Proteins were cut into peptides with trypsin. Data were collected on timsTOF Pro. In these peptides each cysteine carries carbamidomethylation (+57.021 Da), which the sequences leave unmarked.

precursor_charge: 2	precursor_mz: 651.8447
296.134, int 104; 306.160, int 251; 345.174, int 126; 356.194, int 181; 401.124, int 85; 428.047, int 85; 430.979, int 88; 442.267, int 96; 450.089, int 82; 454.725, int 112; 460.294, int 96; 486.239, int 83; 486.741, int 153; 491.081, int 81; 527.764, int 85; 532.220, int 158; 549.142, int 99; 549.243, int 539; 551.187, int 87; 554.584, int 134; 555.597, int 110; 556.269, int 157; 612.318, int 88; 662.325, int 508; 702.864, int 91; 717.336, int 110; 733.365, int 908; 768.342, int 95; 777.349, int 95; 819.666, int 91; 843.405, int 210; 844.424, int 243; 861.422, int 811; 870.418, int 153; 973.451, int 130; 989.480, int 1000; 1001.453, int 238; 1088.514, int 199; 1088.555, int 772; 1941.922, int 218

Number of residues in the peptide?
Residues: 11.

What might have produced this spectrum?
TIVQQALQDMR - confident

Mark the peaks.
y8 at 989.480, y6 at 733.365, y7 at 861.422, y9 at 1088.555, y4 at 549.243, y5 at 662.325, y2 at 306.160, y7-H2O at 843.405, int. VQQ at 356.194, y4-NH3 at 532.220, b4 at 442.267, y8-H2O(2+) at 486.239

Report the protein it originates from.
Apolipoprotein B (apoba, A0A8C7U722, Oncorhynchus mykiss), residues 2440 to 2450; the same sequence is also encoded elsewhere (other genes: 2).